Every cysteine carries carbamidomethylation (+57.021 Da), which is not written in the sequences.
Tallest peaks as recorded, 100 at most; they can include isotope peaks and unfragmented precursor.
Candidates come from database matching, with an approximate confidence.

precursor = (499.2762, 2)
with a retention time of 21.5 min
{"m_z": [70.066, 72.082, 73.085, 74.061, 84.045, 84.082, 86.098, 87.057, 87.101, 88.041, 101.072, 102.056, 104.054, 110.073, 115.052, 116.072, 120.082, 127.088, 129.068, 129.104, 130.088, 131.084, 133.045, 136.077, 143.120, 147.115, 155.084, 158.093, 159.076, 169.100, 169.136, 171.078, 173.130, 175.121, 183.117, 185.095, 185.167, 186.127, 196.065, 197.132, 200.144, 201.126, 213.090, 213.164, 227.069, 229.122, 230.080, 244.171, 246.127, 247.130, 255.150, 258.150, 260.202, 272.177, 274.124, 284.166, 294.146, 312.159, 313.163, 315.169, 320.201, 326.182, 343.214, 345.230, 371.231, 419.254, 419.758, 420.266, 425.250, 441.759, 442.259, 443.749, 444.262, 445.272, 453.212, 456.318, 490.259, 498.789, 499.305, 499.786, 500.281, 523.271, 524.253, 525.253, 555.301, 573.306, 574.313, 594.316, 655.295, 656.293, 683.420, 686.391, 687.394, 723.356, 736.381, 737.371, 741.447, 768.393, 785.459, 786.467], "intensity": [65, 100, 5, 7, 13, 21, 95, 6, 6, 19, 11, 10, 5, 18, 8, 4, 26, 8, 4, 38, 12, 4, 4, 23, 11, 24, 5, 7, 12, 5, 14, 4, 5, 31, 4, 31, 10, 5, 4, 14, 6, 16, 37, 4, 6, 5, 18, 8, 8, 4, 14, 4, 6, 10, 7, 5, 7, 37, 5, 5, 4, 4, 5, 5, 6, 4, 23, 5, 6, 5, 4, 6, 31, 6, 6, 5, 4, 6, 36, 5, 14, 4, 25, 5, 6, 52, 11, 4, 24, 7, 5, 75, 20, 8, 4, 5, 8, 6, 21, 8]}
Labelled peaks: 175.121 = y1 +R | 272.177 = y2 +P | 343.214 = y3 +A | 444.262 = y4 +T | 573.306 = y5 +E | 686.391 = y6 +L | 785.459 = y7 +V | 441.759 = y8++ +P | 213.090 = b2 +DP | 312.159 = b3 +V | 425.250 = b4 +L | 158.093 = y1-NH3 | 255.150 = y2-NH3 | 326.182 = y3-NH3 | 555.301 = y5-H2O | 294.146 = b3-H2O | 88.041 = a1 | 185.095 = a2 | 284.166 = a3 | 169.100 = int AP | 169.136 = int PV-CO | 185.167 = int VL-CO | 197.132 = int PV | 213.164 = int VL | 70.066 = P immonium | 72.082 = V immonium | 74.061 = T immonium | 84.045 = E-H2O immonium | 86.098 = L/I immonium | 102.056 = E immonium | 73.085 = V immonium isotope | 87.101 = L/I immonium isotope | 313.163 = b3 isotope | 442.259 = y8++ isotope | 574.313 = y5 isotope | 687.394 = y6 isotope | 786.467 = y7 isotope
Possible sequences:
* DPVLETAPR (0.99)
Formula: C43H72N12O15 | Theoretical neutral mass: 996.5240 Da | Mass error: +13.9 ppm | Explained intensity: 57% | Bond coverage: 8 of 8 | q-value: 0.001 | Cleavage: one end was not made by the enzyme | Order not shown by the fragments: none

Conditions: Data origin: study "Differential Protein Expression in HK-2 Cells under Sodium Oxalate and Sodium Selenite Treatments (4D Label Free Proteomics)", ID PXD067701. Species: Homo sapiens. Enzyme used for proteolysis: trypsin. The fragmentation method was HCD, and the measurements were made on Q Exactive.